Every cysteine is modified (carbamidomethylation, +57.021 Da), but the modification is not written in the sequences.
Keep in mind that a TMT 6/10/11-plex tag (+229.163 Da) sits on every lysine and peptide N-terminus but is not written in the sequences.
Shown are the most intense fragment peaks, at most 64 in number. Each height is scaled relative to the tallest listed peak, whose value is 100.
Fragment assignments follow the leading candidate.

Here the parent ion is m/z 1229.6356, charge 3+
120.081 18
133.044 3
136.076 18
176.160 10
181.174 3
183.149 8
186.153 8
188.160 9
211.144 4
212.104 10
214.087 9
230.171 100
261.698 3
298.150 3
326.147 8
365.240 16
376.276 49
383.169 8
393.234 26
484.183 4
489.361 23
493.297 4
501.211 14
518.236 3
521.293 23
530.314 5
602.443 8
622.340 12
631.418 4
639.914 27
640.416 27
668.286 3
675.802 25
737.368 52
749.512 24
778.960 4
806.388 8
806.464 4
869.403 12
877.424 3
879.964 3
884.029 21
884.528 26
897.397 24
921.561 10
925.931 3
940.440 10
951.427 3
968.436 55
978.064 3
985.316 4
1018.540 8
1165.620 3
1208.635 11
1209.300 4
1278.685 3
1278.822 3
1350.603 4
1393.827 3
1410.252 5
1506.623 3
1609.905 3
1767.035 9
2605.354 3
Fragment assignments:
ion	m/z
y1	376.276
y2	489.361
y3	602.443
y4	749.512
y6	921.561
y7	1278.822
y7^2	639.914
y9^2	778.960
y11	1767.035
y11^2	884.029
b1	393.234
b2	521.293
b3	622.340
b4	737.368
b5	897.397
b6	968.436
b10	1350.603
a1	365.240
a2	493.297
a5	869.403
a6	940.440
internal IP-CO	183.149
internal IP	211.144
internal PN	212.104
internal PNN	326.147
internal PNNG	383.169
internal DKG	530.314
imm F	120.081
imm C(cam)	133.044
imm Y	136.076
intact tag	230.171
y7^2 iso1	640.416
y11^2 iso1	884.528
Peptide call: YQTDCAPNNGYFM(ox)IPLYDKGDFILK
ID confidence: 0.99
Calculated mass: 3685.8769 Da
Precursor error: +2.2 ppm
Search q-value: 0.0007
Source protein: BOS complex subunit NOMO1 (Nomo1, Q6GQT9)
Taxon: Mus musculus
Neutral mass: 3685.885 Da
Residues the ladder does not order: P7-G10, Y11-I14, P15-L16, Y17-D18, G20-D21

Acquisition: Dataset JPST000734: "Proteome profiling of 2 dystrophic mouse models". The sample comes from Mus musculus. Recorded for this sample: strain: C57BL/6 background; material: tibialis anterior muscle; health: mixed: healthy and Duchenne muscular dystrophy models; multiplexed genotypes: wild type, mdx, mdx52 (3 mice each); fraction: IEF fraction 42. Peptides were produced with trypsin as the protease. Instrument = Q Exactive; fragmentation = HCD.